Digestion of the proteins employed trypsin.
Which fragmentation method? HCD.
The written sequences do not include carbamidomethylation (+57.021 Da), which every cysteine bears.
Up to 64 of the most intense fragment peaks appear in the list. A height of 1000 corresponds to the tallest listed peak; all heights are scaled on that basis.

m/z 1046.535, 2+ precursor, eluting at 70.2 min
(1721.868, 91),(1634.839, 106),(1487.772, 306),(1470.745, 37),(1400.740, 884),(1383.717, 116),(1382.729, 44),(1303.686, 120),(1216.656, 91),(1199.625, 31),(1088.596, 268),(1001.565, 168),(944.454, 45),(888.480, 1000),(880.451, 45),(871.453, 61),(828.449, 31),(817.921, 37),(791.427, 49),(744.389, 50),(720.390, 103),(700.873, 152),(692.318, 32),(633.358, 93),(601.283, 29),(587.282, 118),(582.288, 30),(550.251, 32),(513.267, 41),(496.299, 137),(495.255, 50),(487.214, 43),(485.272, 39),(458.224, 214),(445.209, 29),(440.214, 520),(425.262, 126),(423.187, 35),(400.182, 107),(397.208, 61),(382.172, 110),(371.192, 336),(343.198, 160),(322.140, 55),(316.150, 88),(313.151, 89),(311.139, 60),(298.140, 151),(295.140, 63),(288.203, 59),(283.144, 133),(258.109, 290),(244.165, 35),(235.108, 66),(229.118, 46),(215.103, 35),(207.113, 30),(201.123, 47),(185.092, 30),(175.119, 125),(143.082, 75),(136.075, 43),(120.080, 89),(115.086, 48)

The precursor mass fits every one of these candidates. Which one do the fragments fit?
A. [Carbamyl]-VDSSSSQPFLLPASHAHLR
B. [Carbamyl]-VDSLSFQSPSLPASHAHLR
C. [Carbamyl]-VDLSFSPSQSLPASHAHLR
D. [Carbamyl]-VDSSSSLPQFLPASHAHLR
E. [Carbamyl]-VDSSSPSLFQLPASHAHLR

C

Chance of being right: 0.99
Interpreted peaks:
- 115.086: a1
- 120.080: imm(F)
- 143.082: b1
- 175.119: y1
- 185.092: SP internal
- 201.123: LS internal
- 207.113: SF-CO internal
- 229.118: DL internal
- 235.108: SF internal
- 258.109: b2
- 288.203: y2
- 295.140: PSQ-H2O internal
- 298.140: DLS-H2O internal
- 313.151: PSQ internal
- 316.150: DLS internal
- 322.140: SFS internal
- 343.198: a3
- 371.192: b3
- 400.182: SPSQ internal
- 425.262: y3
- 440.214: b4-H2O
- 458.224: b4
- 496.299: y4
- 513.267: PSQSL internal
- 587.282: b5-H2O
- 601.283: PASHAH internal
- 633.358: y5
- 700.873: y13^2
- 720.390: y6
- 744.389: y14^2
- 791.427: y7
- 817.921: y15^2
- 871.453: y8-NH3
- 888.480: y8
- 1001.565: y9
- 1088.596: y10
- 1199.625: y11-NH3
- 1216.656: y11
- 1303.686: y12
- 1382.729: y13-H2O
- 1383.717: y13-NH3
- 1400.740: y13
- 1470.745: y14-NH3
- 1487.772: y14
- 1634.839: y15
- 1721.868: y16